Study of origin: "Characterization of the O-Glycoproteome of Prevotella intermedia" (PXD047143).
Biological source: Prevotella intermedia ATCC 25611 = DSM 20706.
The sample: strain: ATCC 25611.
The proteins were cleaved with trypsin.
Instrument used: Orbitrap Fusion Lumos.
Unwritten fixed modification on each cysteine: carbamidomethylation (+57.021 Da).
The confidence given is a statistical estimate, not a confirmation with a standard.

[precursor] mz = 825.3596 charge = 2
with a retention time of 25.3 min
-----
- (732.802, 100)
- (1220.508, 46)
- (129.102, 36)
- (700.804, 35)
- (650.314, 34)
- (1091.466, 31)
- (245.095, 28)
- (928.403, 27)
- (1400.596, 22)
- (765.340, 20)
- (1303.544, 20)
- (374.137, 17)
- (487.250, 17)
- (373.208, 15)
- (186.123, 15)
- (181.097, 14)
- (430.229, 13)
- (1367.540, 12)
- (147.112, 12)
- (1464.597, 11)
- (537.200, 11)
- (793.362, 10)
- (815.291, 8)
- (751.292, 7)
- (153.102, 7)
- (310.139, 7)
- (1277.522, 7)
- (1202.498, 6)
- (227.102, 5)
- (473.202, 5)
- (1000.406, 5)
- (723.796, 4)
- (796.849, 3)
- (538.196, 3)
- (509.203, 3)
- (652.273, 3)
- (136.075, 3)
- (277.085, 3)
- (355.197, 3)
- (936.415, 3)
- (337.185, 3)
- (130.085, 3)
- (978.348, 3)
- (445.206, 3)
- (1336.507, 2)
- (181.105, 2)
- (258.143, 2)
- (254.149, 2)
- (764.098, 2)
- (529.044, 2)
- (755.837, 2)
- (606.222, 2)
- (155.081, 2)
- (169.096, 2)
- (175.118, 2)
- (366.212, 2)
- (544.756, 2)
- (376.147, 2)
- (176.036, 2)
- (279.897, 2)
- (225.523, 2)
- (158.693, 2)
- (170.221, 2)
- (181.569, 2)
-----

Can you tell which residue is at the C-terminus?
K (lysine).

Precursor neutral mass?
1648.705 Da, obtained as 2 × (m/z − 1.00728).

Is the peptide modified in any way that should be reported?
Yes, it carries oxidation on M4.

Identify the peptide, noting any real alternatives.
GKPM[Oxidation]EYYDYGGPEK
Chance of being right: 0.99

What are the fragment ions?
y1 = 147.112, y3 = 373.208, y4 = 430.229, y5 = 487.250, y6 = 650.314, y7 = 765.340, y8 = 928.403, y9 = 1091.466, y11 = 1367.540, y12 = 1464.597, y12++ = 732.802, y13++ = 796.849, b2 = 186.123, b8 = 1000.406, b11 = 1277.522, y1-H2O = 129.102, y1-NH3 = 130.085, y2-H2O = 258.143, y3-H2O = 355.197, y11-CH4SO = 1303.544, y12-CH4SO = 1400.596, y12-CH4SO++ = 700.804, y12-H2O++ = 723.796, b2-NH3 = 169.096, b4-CH4SO = 366.212, p-CH4SO++ = 793.362, int GP = 155.081, int PE = 227.102, int PM[Oxidation] = 245.095, int M[Oxidation]E = 277.085, int PM[Oxidation]E = 374.137, int PM[Oxidation]EY = 537.200, int PM[Oxidation]EYYD = 815.291, Y immonium = 136.075

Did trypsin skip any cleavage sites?
No.

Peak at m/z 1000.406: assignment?
The annotation at m/z 1000.406 is b8, which stands for the first 8 residues (GKPMEYYD), charge 1+.